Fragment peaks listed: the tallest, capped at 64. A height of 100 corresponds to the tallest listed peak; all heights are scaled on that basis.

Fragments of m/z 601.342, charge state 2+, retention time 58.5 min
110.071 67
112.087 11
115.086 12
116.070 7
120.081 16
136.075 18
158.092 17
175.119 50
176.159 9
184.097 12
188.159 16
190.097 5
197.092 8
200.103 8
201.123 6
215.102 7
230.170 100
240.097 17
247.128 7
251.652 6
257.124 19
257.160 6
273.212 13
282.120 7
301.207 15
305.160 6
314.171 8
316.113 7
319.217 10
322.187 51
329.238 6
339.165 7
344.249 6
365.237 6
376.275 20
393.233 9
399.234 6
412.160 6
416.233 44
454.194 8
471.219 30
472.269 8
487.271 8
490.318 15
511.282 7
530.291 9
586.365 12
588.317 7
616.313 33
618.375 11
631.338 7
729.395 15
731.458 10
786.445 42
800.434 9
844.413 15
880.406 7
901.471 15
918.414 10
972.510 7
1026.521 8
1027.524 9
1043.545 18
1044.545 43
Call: [TMT6plex]-AN[Deamidated]AEIAQVR
Conf.: very strong
Mods: a TMT 6/10/11-plex tag on the N-terminus and deamidation on N2; Chemical formula: C48[13C]4H89N14[15N]O17; Calculated monoisotopic mass: 1200.6665 Da; Bond coverage: 7 of 8; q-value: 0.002; Protein match: Transforming acidic coiled-coil-containing protein 2 (TACC2, O95359); Protein positions: 2888-2896; Stretches of unproven order: Q7-V8
Labelled peaks:
| m/z | ion |
|---|---|
| 112.087 | imm. R-NH3 |
| 158.092 | y1-NH3 |
| 175.119 | y1 |
| 230.170 | intact tag |
| 257.160 | y2-NH3 |
| 273.212 | a1 |
| 301.207 | b1 |
| 314.171 | internal-AEI |
| 316.113 | internal-N[Deamidated]AE |
| 416.233 | b2 |
| 487.271 | b3 |
| 586.365 | y5 |
| 588.317 | a4 |
| 616.313 | b4 |
| 729.395 | b5 |
| 786.445 | y7 |
| 800.434 | b6 |
| 901.471 | y8 |

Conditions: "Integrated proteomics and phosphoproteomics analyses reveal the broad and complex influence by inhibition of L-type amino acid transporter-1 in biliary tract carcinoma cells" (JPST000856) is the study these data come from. Species sampled: Homo sapiens. The sample: strain: KKU-100; material: biliary tract cancer cells; extract: whole proteome. enzyme=trypsin. Mass spectrometer: Q Exactive.